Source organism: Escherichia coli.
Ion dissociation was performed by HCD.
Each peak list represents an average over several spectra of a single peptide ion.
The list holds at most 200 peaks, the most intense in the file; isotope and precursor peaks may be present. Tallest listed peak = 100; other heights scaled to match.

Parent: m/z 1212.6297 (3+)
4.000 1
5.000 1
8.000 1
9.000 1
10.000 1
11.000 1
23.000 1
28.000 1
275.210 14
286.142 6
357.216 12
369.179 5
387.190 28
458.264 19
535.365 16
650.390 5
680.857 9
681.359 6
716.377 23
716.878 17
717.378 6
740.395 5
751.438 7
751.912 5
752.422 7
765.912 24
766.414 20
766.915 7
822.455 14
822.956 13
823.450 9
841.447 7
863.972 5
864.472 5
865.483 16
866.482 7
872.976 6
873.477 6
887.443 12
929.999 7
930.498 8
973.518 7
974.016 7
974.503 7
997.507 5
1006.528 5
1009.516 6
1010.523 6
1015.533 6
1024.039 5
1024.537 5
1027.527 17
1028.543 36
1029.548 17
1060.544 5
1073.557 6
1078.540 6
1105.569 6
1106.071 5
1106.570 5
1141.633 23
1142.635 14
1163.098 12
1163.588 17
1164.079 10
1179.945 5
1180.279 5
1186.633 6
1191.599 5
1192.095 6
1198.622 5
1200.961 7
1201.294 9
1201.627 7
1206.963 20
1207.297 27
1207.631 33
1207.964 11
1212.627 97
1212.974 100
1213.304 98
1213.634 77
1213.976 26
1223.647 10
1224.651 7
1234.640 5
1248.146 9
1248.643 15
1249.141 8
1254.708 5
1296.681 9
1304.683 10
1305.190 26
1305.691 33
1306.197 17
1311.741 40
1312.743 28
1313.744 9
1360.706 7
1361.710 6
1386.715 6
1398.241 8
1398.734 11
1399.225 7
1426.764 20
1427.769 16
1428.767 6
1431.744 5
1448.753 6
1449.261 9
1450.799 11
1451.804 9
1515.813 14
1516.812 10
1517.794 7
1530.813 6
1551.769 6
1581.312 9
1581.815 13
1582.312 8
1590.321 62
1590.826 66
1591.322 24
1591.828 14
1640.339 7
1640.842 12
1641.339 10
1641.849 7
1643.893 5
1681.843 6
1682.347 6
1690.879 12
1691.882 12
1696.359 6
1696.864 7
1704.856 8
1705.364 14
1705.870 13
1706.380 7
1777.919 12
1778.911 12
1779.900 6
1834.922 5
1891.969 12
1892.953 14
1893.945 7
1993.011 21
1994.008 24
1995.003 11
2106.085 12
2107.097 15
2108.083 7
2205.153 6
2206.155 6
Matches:
  VKETPNATWPVHAVITNSTYDGLLYNTDFIKK 99%
Modifications: none | Molecular formula: C167H255N41O50 | Calculated monoisotopic mass: 3634.8671 Da | Explained intensity: 80% | Organism: Escherichia coli | Residues whose order the peaks leave open: V1-K2, P5-A7, P10-V11, F29-I30
Fragment ions: 275.21 = y2, 286.14 = int. DGL, 357.22 = b3, 458.26 = b4, 535.37 = y4, 650.39 = y5, 680.86 = b12²⁺, 681.36 = b12²⁺ iso1, 716.38 = b13²⁺, 716.88 = b13²⁺ iso1, 717.38 = b13²⁺ iso2, 740.40 = b7, 751.44 = y6, 765.91 = b14²⁺, 766.41 = b14²⁺ iso1, 766.92 = b14²⁺ iso2, 822.46 = b15²⁺, 822.96 = b15²⁺ iso1, 823.45 = b15²⁺ iso2, 841.45 = b8, 863.97 = b16-H2O²⁺, 864.47 = b16-H2O²⁺ iso1, 865.48 = y7, 866.48 = y7 iso1, 872.98 = b16²⁺, 873.48 = b16²⁺ iso1, 930.00 = b17²⁺, 930.50 = b17²⁺ iso1, 973.52 = b18²⁺, 974.02 = b18²⁺ iso1, 974.50 = b18²⁺ iso2, 1009.52 = b9-H2O, 1010.52 = b9-H2O iso1, 1015.53 = b19-NH3²⁺, 1024.04 = b19²⁺, 1024.54 = b19²⁺ iso1, 1027.53 = b9, 1028.54 = y8, 1029.55 = y8 iso1, 1105.57 = b20²⁺, 1106.07 = b20²⁺ iso1, 1106.57 = b20²⁺ iso2, 1141.63 = y9, 1142.64 = y9 iso1, 1163.10 = b21²⁺, 1163.59 = b21²⁺ iso1, 1164.08 = b21²⁺ iso2, 1191.60 = b22²⁺, 1192.10 = b22²⁺ iso1, 1198.62 = y21-NH3²⁺, 1206.96 = precursor-NH3³⁺, 1207.30 = precursor-NH3³⁺ iso1, 1207.63 = precursor-NH3³⁺ iso2, 1207.96 = precursor-NH3³⁺ iso3, 1212.63 = precursor³⁺, 1212.97 = precursor³⁺ iso1, 1213.30 = precursor³⁺ iso2, 1213.63 = precursor³⁺ iso3, 1223.65 = b11, 1224.65 = b11 iso1, 1248.15 = b23²⁺, 1248.64 = b23²⁺ iso1, 1249.14 = b23²⁺ iso2, 1254.71 = y10, 1296.68 = y23-NH3²⁺, 1304.68 = b24²⁺, 1305.19 = y23²⁺, 1305.69 = y23²⁺ iso1, 1306.20 = y23²⁺ iso2, 1311.74 = y11, 1312.74 = y11 iso1, 1313.74 = y11 iso2, 1360.71 = b12, 1361.71 = b12 iso1, 1398.24 = y24²⁺, 1398.73 = y24²⁺ iso1, 1399.23 = y24²⁺ iso2, 1426.76 = y12, 1427.77 = y12 iso1, 1428.77 = y12 iso2, 1431.74 = b13, 1448.75 = y25²⁺, 1449.26 = y25²⁺ iso1, 1530.81 = b14, 1581.31 = y28-NH3²⁺, 1581.82 = y28-NH3²⁺ iso1, 1582.31 = y28-NH3²⁺ iso2, 1640.34 = y29²⁺, 1640.84 = y29²⁺ iso1, 1641.34 = y29²⁺ iso2, 1641.85 = y29²⁺ iso3, 1643.89 = b15, 1690.88 = y14, 1691.88 = y14 iso1, 1696.36 = y30-NH3²⁺, 1696.86 = y30-NH3²⁺ iso1, 1704.86 = y30²⁺, 1705.36 = y30²⁺ iso1, 1705.87 = y30²⁺ iso2, 1706.38 = y30²⁺ iso3, 1777.92 = y15, 1778.91 = y15 iso1, 1779.90 = y15 iso2, 1891.97 = y16, 1892.95 = y16 iso1, 1893.95 = y16 iso2, 1993.01 = y17, 1994.01 = y17 iso1, 1995.00 = y17 iso2, 2106.09 = y18, 2107.10 = y18 iso1, 2108.08 = y18 iso2, 2205.15 = y19, 2206.16 = y19 iso1